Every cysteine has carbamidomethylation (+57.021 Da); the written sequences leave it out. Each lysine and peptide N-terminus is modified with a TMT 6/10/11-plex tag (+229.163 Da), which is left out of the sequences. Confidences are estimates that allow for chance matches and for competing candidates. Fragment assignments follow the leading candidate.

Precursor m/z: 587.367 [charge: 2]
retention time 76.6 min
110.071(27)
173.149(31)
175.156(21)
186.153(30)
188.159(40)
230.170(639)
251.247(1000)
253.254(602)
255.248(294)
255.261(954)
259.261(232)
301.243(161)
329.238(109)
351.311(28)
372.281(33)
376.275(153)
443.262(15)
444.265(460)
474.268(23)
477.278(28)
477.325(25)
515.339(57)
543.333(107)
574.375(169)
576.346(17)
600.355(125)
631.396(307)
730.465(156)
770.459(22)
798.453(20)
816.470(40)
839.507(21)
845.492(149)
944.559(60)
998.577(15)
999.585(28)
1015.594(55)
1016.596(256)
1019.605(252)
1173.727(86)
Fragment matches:
376.275,y1
477.325,y2
574.375,y3
631.396,y4
730.465,y5
845.492,y6
329.238,b1
444.265,b2
543.333,b3
600.355,b4
798.453,b6
301.243,a1
515.339,a3
770.459,a6
1173.727,p
230.170,whole tag
Putative peptide: VDVGPTK
Posterior probability: 0.99
Modified residues: only the fixed ones
Calculated monoisotopic mass: 1172.7171 Da
Share of listed intensity explained: 40%
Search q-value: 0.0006
Protein match: Calponin-homology (CH) domain-containing protein (MGAL_10B092334B, A0A8B6CEG0)
Location: 425-431
Neutral mass: 1172.719 Da
Order taken from the database: none

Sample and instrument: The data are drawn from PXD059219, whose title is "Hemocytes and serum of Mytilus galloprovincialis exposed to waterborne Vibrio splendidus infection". The sample material stems from Mytilus galloprovincialis. Sample details: run type: fraction series; material: hemocytes; tmt mix: 5 control and 5 Vibrio splendidus infected pools; fraction: high pH fraction 5. Digested with trypsin. MS used: LTQ Orbitrap Elite.